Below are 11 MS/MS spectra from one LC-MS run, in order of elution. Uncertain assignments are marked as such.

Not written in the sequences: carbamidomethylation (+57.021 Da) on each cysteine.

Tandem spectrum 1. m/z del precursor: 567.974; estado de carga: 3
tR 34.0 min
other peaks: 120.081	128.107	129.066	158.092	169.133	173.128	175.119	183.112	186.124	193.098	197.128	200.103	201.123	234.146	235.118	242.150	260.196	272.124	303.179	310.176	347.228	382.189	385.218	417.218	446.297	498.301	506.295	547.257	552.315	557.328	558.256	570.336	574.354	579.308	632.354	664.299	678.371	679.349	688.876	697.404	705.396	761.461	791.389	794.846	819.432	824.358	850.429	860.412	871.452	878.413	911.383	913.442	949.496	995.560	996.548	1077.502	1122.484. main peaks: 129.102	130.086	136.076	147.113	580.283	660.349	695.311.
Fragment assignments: 120.081 b2-H2O^2; 129.102 y1-H2O; 130.086 y1-NH3; 147.113 y1; 234.146 y2; 347.228 y3; 385.218 b3; 446.297 y4; 498.301 b4; 552.315 b5-NH3; 557.328 y5-NH3; 574.354 y5; 697.404 b6; 705.396 y6; 819.432 y7
Sequence: KQQLAQANNMQVLSK isolated at M+1 (probable); or KQQLAQAN[Deamidated]NMQVLSK (outside chance)
Either deamidation, or the instrument picked a heavier isotope.
Mods: none
Calculated monoisotopic mass: 1699.9039 Da
From protein: Eukaryotic translation initiation factor 3 subunit D (DPMN_041389, A0A9D4CZB3)
Residues whose order the peaks leave open: K1-Q3, A5-Q6, A7-N8

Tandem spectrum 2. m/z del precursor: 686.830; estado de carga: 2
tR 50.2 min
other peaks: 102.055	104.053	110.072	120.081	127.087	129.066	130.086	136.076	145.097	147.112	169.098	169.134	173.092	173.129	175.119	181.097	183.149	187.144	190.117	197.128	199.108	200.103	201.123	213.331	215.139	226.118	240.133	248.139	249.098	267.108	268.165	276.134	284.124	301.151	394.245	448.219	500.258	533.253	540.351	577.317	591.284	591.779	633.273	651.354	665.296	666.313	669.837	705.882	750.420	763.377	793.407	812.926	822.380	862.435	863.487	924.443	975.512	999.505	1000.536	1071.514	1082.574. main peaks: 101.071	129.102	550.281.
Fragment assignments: 101.071 immonium Q; 104.053 immonium M; 120.081 immonium F; 145.097 a2; 173.092 b2; 175.119 y1; 200.103 AQ internal; 248.139 QF-CO internal; 276.134 QF internal; 284.124 b3-NH3; 301.151 b3; 448.219 b4; 533.253 y4-NH3; 550.281 y4; 591.284 y9-H2O^2; 591.779 y9-NH3^2; 793.407 y6; 822.380 b7; 924.443 y7; 1071.514 y8
Sequence: TAQFMKDPMFR isolated at M+1 (secure)
Mods: none
Calculated monoisotopic mass: 1370.6475 Da
Residues whose order the peaks leave open: T1-A2, K6-D7, P8-F10

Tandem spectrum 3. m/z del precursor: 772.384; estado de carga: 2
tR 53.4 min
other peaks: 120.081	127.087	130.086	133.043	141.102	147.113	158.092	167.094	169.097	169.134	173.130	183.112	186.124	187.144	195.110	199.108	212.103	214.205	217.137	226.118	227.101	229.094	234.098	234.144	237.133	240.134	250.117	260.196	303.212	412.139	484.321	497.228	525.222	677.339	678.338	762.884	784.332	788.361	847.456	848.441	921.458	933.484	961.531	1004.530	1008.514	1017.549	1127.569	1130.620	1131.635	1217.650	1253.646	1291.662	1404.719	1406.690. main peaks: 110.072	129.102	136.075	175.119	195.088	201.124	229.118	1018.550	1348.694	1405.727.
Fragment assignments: 110.072 immonium H; 133.043 immonium C(cam); 158.092 y1-NH3; 167.094 a2; 175.119 y1; 195.088 b2; 234.098 b3-H2O; 412.139 b4; 497.228 a5; 525.222 b5; 677.339 y7; 678.338 y7 isotope; 762.884 prec-NH3^2; 847.456 y9; 1017.549 y11; 1018.550 y11 isotope; 1130.620 y12; 1404.719 y15; 1405.727 y15 isotope
Sequence: HGGCLGLGLAAMGTAR isolated at M+2 (favoured)

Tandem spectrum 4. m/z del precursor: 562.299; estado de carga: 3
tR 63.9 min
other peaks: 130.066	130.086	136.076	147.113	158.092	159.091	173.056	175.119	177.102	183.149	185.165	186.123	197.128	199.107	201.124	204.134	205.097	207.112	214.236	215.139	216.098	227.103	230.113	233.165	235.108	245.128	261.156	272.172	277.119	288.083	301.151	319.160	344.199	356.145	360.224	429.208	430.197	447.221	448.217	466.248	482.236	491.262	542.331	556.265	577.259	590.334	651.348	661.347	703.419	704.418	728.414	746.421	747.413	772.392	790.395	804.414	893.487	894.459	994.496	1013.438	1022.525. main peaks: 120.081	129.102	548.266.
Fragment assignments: 120.081 immonium F; 129.102 y1-H2O; 130.086 y1-NH3; 147.113 y1; 173.056 DG internal; 177.102 FG-CO internal; 186.123 y2-H2O; 197.128 IT-H2O internal; 204.134 y2; 205.097 FG internal; 215.139 IT internal; 230.113 TQ internal; 277.119 FE internal; 301.151 y3-H2O; 319.160 y3; 429.208 y4-H2O; 430.197 y4-NH3; 447.221 y4; 448.217 NSVF internal; 542.331 b5; 548.266 y5; 661.347 y6; 728.414 b7-H2O; 746.421 b7; 772.392 y7-H2O; 790.395 y7; 893.487 b8; 994.496 y9; 1022.525 b9
Sequence: KINSVFGFEITQDGK isolated at M+2 (secure)
Mods: none
Calculated monoisotopic mass: 1681.8675 Da
From protein: Peroxisomal multifunctional enzyme type 2 (DPMN_113046, A0A9D4KHP8)
Residues whose order the peaks leave open: K1-V5

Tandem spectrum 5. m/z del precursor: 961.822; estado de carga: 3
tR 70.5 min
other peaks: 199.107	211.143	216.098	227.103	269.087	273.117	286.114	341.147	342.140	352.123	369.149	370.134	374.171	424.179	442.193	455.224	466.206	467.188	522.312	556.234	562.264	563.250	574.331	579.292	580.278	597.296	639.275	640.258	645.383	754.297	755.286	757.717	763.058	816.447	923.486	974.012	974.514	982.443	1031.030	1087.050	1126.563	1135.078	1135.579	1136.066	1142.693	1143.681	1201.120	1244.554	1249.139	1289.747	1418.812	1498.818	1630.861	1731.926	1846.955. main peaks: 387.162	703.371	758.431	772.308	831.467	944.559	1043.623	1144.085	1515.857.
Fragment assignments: none
Sequence: unidentified

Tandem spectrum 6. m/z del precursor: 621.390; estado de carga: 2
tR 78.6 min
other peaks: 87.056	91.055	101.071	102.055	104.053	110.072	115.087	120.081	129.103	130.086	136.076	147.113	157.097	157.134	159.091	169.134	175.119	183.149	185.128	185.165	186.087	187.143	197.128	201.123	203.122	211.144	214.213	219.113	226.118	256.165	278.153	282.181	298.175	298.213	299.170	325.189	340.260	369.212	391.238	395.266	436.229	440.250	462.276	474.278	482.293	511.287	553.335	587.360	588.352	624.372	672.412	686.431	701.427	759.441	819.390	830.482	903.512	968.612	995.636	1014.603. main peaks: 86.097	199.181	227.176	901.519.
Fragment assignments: 86.097 immonium L/I; 104.053 immonium M; 129.103 y1-H2O; 130.086 y1-NH3; 147.113 y1; 157.134 LA-CO internal; 183.149 PI-CO internal; 185.128 LA internal; 199.181 a2; 211.144 PI internal; 227.176 b2; 256.165 LAA internal; 278.153 y2; 282.181 PIA internal; 298.175 SPI internal; 298.213 LLA internal; 340.260 b3; 369.212 ASPI internal; 391.238 y3; 395.266 PIAL internal; 462.276 y4; 672.412 y6; 759.441 y7; 830.482 y8; 901.519 y9; 1014.603 y10
Sequence: LLLAASPIALMK isolated at M+1 (secure)
Mods: none
Calculated monoisotopic mass: 1239.7625 Da
From protein: Creatinase N-terminal domain-containing protein (DPMN_165428, A0A9D4F0L2)
Residues whose order the peaks leave open: P7-I8

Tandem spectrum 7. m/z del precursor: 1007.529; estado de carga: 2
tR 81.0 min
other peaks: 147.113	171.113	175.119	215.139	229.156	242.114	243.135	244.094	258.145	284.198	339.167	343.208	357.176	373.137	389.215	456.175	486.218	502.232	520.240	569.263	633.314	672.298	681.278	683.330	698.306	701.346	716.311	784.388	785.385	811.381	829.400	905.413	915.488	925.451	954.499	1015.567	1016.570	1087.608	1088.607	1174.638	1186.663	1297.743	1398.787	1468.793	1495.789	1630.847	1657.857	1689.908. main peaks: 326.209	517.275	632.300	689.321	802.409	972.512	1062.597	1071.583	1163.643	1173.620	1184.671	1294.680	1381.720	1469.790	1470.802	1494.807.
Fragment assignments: 171.113 a2; 175.119 y1; 339.167 b4-H2O; 357.176 b4; 502.232 b5-H2O; 520.240 b5; 633.314 b6; 1062.597 y10; 1163.643 y11; 1294.680 y12; 1381.720 y13; 1494.807 y14; 1657.857 y15
Sequence: TPASYISMTPVLSLYASGR (probable)
Mods: none
Calculated monoisotopic mass: 2013.0241 Da
Residues whose order the peaks leave open: T1-S4, P10-G18

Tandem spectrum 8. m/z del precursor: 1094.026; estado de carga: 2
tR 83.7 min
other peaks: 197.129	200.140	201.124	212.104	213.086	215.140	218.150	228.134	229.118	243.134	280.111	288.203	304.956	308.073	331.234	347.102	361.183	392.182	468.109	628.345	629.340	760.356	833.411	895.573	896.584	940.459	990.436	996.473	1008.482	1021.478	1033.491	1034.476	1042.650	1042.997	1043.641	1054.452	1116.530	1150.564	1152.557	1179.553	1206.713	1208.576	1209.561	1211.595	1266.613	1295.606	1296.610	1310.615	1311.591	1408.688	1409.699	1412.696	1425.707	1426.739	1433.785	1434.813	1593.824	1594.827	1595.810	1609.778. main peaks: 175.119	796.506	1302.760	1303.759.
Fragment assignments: 175.119 y1; 212.104 PGG internal; 228.134 GGL internal; 288.203 y2; 347.102 GEC internal; 796.506 y8; 895.573 y9; 896.584 y9 isotope; 1042.650 y10; 1302.760 y12; 1303.759 y12 isotope; 1593.824 y14; 1594.827 y14 isotope
Sequence: VGECM[Oxidation]CMPYFVPGGLLALR isolated at M+1 (probable)
Mods: oxidation on M5
Calculated monoisotopic mass: 2185.0192 Da
From protein: Cornifelin (DPMN_054668, A0A9D4CQT2)
Residues whose order the peaks leave open: V1-M5, C6-M7, P8-Y9, P12-A17

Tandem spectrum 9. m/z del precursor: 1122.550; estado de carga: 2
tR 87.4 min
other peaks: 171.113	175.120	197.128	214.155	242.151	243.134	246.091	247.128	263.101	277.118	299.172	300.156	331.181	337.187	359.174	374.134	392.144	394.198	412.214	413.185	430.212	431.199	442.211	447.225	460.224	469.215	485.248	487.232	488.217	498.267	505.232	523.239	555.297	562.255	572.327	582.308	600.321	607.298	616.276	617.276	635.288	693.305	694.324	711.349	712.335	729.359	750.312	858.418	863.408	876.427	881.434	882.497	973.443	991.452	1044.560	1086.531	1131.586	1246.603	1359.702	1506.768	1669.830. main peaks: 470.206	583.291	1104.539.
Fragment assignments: 175.120 y1; 197.128 b2-H2O; 485.248 y3; 1044.560 y8; 1131.586 y9; 1246.603 y10; 1359.702 y11; 1506.768 y12; 1669.830 y13
Sequence: LTNNMYFLDSYPLSVFYR isolated at M+1 (probable)
Mods: none
Calculated monoisotopic mass: 2242.0769 Da
From protein: Uncharacterized protein (DPMN_186670, A0A9D4DQ24)
Residues whose order the peaks leave open: L1-M5, Y11-V15, F16-Y17

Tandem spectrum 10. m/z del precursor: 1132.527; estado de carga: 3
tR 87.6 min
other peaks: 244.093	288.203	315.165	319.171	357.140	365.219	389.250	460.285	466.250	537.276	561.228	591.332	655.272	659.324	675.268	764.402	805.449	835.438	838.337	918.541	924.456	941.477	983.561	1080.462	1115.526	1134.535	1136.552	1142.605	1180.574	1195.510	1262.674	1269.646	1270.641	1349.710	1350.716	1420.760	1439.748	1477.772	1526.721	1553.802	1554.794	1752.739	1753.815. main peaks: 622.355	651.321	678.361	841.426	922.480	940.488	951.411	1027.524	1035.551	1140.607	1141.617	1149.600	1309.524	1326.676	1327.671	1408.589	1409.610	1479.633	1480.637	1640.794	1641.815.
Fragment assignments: 244.093 EN internal; 288.203 y2; 389.250 y3; 460.285 y4; 561.228 b5; 591.332 y5; 655.272 b11^2; 675.268 b6; 678.361 y6; 838.337 b7; 841.426 y7; 922.480 y8-H2O; 940.488 y8; 951.411 b8; 1027.524 y9; 1080.462 b9; 1140.607 y10; 1141.617 y10 isotope; 1269.646 y11; 1270.641 y11 isotope; 1309.524 b11; 1326.676 y12; 1327.671 y12 isotope; 1408.589 b12; 1439.748 y13; 1479.633 b13; 1480.637 b13 isotope; 1554.794 y14; 1641.815 y15; 1752.739 b15
Sequence: SRSDDNYLENDVACLSN[Deamidated]LGELSVYSMATLR isolated at M+2 (probable)
Mods: deamidation on N17
Calculated monoisotopic mass: 3392.5501 Da
From protein: Lethal giant larvae homologue 2 domain-containing protein (DPMN_035225, A0A9D4RMQ0)
Residues whose order the peaks leave open: S1-D5, N10-D11, C14-L15, L29-R30

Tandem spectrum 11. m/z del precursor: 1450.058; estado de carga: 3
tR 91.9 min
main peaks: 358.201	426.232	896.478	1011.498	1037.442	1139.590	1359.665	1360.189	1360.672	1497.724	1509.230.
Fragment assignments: 426.232 PTNL internal; 896.478 y8; 1011.498 y9; 1037.442 b9-NH3; 1139.590 y10; 1359.665 y23^2; 1497.724 b13-H2O
Sequence: QQEQDPTNLYIANLPLYFSEQNLENMLKDYGTVISTR isolated at M+2 (outside chance); or QQEQDPTNLYIAN[Deamidated]LPLYFSEQNLENMLKDYGTVISTR isolated at M+1 (outside chance)
Either deamidation, or the instrument picked a heavier isotope.

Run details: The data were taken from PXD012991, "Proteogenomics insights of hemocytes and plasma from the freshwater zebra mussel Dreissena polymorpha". Sample from Dreissena polymorpha. The enzyme used for digestion was trypsin. Instrument | Q Exactive.